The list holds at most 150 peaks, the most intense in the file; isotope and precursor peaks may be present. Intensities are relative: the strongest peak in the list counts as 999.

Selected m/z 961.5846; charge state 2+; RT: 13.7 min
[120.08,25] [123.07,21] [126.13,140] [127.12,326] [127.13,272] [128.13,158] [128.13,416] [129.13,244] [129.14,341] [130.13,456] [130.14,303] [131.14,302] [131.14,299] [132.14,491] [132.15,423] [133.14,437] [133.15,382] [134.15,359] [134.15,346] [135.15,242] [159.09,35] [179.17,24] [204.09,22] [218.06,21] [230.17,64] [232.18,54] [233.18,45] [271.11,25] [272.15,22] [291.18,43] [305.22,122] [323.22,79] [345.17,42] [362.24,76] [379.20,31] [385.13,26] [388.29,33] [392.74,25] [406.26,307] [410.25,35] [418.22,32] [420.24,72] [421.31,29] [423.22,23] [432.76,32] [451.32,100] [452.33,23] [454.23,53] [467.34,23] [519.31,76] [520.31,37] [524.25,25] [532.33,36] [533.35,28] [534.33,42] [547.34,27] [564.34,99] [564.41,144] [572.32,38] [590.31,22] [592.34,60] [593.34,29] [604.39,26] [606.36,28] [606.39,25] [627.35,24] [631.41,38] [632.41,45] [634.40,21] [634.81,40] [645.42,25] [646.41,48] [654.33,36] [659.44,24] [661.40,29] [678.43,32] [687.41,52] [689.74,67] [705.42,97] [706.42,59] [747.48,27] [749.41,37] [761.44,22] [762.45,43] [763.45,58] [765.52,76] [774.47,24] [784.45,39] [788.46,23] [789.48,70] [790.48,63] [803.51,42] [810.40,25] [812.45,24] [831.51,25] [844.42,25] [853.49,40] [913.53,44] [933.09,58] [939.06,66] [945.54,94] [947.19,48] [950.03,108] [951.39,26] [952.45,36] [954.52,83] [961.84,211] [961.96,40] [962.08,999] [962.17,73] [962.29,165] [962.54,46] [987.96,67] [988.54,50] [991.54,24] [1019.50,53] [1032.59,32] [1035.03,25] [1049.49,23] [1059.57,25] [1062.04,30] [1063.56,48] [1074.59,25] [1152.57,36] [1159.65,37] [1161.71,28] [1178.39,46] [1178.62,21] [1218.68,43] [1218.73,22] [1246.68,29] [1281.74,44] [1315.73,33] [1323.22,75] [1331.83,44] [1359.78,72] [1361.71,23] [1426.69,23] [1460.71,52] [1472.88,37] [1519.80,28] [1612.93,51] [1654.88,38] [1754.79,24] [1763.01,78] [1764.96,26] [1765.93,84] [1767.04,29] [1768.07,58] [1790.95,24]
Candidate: [TMTpro]-TWLGPEAVSLLK[TMTpro] (99%)
Mods: a TMTpro tag on the N-terminus and a TMTpro tag on K12
Error: +0.7 ppm
Matched intensity: 55%
Cleavages seen: 9 of 11
Source protein: Motile sperm domain-containing protein 2 (MOSPD2, Q8NHP6)
Taxon: Homo sapiens
Precursor neutral mass: 1921.155 Da
Residues the ladder does not order: V8-L10
Peak annotations: 451.32 = y1 | 564.41 = y2 | 532.33 = y7^2 | 406.26 = b1 | 592.34 = b2 | 705.42 = b3 | 762.45 = b4 | 988.54 = b6 | 1059.57 = b7 | 747.48 = y4-NH3 | 687.41 = b3-H2O | 564.34 = a2 | 159.09 = immonium W | 305.22 = intact tag | 126.13 = reporter ion | 127.12 = reporter ion | 127.13 = reporter ion | 128.13 = reporter ion | 128.13 = reporter ion | 129.13 = reporter ion | 129.14 = reporter ion | 130.13 = reporter ion | 130.14 = reporter ion | 131.14 = reporter ion | 131.14 = reporter ion | 132.14 = reporter ion | 132.15 = reporter ion | 133.14 = reporter ion | 133.15 = reporter ion | 134.15 = reporter ion | 134.15 = reporter ion | 135.15 = reporter ion | 452.33 = y1 isotope | 593.34 = b2 isotope | 706.42 = b3 isotope

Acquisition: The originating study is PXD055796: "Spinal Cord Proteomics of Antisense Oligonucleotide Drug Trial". Species of origin: Homo sapiens. The sample: run type: fraction series; material: spinal cord tissue; extract: high-pH reversed-phase peptide fraction; fraction: 28. The proteins had been digested by trypsin. These are HCD spectra acquired on Orbitrap Astral.